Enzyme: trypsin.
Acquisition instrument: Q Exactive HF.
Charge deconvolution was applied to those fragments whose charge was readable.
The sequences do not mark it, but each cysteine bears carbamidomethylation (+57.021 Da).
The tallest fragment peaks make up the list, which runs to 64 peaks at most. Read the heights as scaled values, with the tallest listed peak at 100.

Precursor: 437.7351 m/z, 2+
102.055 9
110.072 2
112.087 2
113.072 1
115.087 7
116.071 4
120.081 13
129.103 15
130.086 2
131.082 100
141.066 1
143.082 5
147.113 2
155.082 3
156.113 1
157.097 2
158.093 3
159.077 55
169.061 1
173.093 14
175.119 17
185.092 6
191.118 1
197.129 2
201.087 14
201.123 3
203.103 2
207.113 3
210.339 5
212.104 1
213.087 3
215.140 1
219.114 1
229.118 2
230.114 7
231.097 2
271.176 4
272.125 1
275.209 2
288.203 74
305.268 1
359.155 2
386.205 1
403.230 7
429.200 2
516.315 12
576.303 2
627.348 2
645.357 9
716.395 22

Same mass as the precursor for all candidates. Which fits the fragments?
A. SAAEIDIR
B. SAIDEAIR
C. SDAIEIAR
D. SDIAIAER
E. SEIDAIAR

Final answer: A, SAAEIDIR. Looking at matched b and y ions, we get 9 for A, 4 for B, 1 for C, 1 for D and 1 for E.

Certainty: 99%
Peak assignments: 131.082 is a2, 288.203 is y2, 159.077 is b2, 716.395 is y6, 175.119 is y1, 201.087 is int. AE, 173.093 is int. AE-CO, 516.315 is y4, 645.357 is y5, 102.055 is imm E, 115.087 is int. AA-CO, 230.114 is b3, 403.230 is y3, 143.082 is int. AA, 271.176 is y2-NH3, 201.123 is int. ID-CO, 158.093 is y1-NH3, 359.155 is b4, 429.200 is int. AEID, 229.118 is int. ID, 112.087 is imm R-NH3, 627.348 is y5-H2O, 212.104 is b3-H2O, 386.205 is y3-NH3, 272.125 is int. AAE, 141.066 is b2-H2O